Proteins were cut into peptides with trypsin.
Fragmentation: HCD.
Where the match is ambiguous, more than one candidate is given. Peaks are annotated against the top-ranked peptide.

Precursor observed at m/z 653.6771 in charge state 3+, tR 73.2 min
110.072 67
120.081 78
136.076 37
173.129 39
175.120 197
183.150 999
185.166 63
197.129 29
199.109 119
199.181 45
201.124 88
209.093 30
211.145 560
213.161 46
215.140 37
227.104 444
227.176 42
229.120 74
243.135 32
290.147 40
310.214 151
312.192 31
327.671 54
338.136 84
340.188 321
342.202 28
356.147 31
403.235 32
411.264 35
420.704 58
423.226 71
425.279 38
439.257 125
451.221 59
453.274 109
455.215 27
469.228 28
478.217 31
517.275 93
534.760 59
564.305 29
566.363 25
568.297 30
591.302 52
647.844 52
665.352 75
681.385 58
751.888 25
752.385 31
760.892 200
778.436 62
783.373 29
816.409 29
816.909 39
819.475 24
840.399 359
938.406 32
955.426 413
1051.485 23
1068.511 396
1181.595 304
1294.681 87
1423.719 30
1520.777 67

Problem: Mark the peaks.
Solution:
175.120	y1
290.147	y2
403.235	y3
517.275	y4
327.671	y5(2+)
783.373	y6
840.399	y7
420.704	y7(2+)
955.426	y8
478.217	y8(2+)
1068.511	y9
534.760	y9(2+)
1181.595	y10
591.302	y10(2+)
1294.681	y11
647.844	y11(2+)
1423.719	y12
1520.777	y13
760.892	y13(2+)
211.145	b2
310.214	b3
439.257	b4
665.352	b6
778.436	b7
938.406	y8-17
1051.485	y9-17
751.888	y13-18(2+)
752.385	y13-17(2+)
816.409	y14-18(2+)
183.150	a2
411.264	a4
185.166	int. IV-28
199.109	int. EP-28
199.181	int. IL-28
201.124	int. VE-28
209.093	int. EP-18
213.161	int. IV
215.140	int. EI-28
227.104	int. EP
227.176	int. IL
229.120	int. VE
243.135	int. EI
338.136	int. EPE-18
340.188	int. PEI
342.202	int. IVE
356.147	int. EPE
453.274	int. PEIL
455.215	int. VEPE
469.228	int. EPEI
681.385	int. PEILLD
110.072	Imm-H
816.909	y14-18(2+) iso1

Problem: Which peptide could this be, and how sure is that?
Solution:
1. PIVEPEILLDGEHNIDR (confidence 99%)

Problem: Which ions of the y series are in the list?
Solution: y1, y2, y3, y4, y5, y6, y7, y8, y9, y10, y11, y12 and y13.